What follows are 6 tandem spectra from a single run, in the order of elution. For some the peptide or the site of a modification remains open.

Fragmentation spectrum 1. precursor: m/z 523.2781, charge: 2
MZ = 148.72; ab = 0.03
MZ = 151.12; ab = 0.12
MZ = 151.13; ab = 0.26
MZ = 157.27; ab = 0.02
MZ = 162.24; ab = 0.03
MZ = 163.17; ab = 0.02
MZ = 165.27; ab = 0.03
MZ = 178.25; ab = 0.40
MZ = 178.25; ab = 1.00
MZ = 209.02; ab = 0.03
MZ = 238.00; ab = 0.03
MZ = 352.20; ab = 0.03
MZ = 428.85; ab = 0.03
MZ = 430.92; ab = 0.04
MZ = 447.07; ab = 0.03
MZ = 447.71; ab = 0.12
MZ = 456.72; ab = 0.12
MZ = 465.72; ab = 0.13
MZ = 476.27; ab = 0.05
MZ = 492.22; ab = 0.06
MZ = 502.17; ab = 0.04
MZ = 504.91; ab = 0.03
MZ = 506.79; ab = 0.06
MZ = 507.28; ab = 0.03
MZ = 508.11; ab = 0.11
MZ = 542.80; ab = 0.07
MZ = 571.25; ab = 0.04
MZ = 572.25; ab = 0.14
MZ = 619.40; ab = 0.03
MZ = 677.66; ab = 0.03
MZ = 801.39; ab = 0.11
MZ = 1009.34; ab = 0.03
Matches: unknown

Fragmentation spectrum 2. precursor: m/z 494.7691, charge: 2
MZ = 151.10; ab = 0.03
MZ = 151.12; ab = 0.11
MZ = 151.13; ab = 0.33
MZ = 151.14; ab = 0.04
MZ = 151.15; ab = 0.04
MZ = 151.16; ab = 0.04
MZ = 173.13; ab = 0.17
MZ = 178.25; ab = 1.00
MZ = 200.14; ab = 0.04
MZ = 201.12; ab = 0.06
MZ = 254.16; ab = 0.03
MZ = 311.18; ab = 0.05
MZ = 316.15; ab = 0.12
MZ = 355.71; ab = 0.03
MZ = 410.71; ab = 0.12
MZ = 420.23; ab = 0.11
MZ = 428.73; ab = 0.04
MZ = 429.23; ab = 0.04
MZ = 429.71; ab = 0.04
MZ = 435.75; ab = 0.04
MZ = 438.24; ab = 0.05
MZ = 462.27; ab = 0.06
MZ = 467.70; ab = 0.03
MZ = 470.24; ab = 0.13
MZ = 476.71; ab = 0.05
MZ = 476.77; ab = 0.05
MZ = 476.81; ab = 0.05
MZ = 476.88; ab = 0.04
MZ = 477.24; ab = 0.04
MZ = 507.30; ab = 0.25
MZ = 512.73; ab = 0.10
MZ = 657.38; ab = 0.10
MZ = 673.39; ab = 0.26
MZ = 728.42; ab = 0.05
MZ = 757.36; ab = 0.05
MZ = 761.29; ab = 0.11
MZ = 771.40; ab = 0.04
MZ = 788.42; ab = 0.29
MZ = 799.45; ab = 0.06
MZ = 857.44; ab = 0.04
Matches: no peptide assigned

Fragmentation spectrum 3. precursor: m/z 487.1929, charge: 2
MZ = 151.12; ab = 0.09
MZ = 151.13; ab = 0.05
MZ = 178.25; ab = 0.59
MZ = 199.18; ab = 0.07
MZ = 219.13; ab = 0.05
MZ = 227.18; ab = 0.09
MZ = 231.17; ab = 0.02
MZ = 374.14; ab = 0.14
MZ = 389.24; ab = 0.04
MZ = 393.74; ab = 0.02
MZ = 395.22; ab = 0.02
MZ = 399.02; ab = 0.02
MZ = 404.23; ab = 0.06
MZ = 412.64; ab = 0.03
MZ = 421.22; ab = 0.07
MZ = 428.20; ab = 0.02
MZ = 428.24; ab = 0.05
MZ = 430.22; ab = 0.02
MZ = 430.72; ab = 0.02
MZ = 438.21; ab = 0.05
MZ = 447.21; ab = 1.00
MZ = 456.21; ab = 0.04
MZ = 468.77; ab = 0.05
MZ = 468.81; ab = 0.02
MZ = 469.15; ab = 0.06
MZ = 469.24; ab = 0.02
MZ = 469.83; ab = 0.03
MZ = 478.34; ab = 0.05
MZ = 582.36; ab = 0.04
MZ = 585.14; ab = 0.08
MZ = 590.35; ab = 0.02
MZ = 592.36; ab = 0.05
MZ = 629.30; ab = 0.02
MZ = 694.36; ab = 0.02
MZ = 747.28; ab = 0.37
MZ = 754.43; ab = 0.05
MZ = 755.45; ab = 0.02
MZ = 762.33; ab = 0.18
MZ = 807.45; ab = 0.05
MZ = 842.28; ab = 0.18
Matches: unassigned

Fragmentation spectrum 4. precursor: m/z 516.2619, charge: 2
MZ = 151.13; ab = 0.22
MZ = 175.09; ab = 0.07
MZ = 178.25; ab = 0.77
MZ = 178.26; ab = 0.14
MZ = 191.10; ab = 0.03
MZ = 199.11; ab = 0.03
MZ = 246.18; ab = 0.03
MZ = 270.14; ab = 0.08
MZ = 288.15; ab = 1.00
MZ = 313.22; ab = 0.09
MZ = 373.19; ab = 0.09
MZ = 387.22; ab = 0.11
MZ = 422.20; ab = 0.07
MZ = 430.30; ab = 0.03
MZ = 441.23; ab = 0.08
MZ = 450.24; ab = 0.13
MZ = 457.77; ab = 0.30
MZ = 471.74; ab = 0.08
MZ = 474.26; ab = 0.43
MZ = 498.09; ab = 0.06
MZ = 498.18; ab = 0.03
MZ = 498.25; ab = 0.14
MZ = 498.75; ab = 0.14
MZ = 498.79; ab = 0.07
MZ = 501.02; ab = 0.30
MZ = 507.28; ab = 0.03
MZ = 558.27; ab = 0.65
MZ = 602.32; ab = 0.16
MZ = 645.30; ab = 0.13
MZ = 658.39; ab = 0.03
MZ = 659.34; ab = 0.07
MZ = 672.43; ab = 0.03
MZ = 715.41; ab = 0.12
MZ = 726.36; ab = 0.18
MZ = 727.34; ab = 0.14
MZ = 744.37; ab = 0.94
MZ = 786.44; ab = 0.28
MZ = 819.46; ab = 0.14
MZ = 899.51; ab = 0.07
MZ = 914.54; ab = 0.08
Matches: no peptide assigned

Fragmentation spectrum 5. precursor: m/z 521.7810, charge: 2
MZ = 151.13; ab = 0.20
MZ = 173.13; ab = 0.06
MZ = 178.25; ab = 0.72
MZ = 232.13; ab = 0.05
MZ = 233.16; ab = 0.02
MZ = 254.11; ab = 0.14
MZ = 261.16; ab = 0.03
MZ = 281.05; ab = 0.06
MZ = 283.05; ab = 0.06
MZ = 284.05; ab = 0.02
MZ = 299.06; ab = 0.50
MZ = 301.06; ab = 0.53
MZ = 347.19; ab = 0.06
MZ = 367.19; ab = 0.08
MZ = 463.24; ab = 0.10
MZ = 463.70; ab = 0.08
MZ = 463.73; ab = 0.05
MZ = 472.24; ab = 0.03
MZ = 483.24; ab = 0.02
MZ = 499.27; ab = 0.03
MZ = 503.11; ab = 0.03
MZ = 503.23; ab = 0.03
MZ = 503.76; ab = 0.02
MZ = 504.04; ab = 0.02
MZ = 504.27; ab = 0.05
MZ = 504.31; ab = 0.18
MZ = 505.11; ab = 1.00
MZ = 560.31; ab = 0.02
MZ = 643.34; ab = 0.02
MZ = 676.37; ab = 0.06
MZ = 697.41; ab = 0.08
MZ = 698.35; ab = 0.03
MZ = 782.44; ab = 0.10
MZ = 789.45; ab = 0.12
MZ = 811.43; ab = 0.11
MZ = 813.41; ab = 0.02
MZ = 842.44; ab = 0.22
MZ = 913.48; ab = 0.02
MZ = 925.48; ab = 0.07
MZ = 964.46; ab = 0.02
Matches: not identified

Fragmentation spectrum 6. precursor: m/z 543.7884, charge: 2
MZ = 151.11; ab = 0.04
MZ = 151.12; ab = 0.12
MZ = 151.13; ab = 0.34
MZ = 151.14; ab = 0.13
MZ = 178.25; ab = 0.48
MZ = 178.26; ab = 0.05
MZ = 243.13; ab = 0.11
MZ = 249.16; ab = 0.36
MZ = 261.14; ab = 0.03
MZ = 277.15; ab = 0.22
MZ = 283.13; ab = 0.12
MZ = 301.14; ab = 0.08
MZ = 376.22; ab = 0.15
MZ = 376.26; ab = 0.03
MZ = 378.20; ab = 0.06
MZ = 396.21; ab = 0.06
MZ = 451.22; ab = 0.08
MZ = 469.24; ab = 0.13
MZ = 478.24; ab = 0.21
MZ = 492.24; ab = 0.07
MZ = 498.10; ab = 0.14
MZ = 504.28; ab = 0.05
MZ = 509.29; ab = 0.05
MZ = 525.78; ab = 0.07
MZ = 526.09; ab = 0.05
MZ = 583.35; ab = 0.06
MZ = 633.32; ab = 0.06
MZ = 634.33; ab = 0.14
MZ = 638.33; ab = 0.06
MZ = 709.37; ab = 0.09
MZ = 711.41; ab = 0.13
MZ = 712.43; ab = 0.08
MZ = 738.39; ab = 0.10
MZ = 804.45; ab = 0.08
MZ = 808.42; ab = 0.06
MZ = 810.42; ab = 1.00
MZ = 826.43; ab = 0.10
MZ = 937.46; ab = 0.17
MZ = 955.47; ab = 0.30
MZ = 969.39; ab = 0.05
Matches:
#1 YIARHNAEL: very likely, 90%
Modified residues: none
Molecular formula: C48H75N15O14
Bond coverage: 5 of 8
From protein: Sperm-associated antigen 6 (SPAG6, O75602)
Residues whose order the peaks leave open: Y1-I2, A3-R4, H5-N6
Ions assigned: 261.14 -> y_2+; 810.42 -> y_7+; 277.15 -> b_2+; 504.28 -> b_4+; 378.20 -> b_6++; 826.43 -> b_7+; 955.47 -> b_8+; 478.24 -> b_8++; 243.13 -> y_2-H2O+; 808.42 -> b_7-H2O+; 937.46 -> b_8-H2O+; 469.24 -> b_8-H2O++; 249.16 -> a_2+

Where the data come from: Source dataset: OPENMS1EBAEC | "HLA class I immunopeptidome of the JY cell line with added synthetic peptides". The sample originates from Homo sapiens. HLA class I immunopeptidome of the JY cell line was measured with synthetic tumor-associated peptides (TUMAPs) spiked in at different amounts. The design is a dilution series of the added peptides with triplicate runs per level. Sample details: strain: JY cell line. Enzyme: none (no digestion step). Tandem mass spectra were obtained by CID.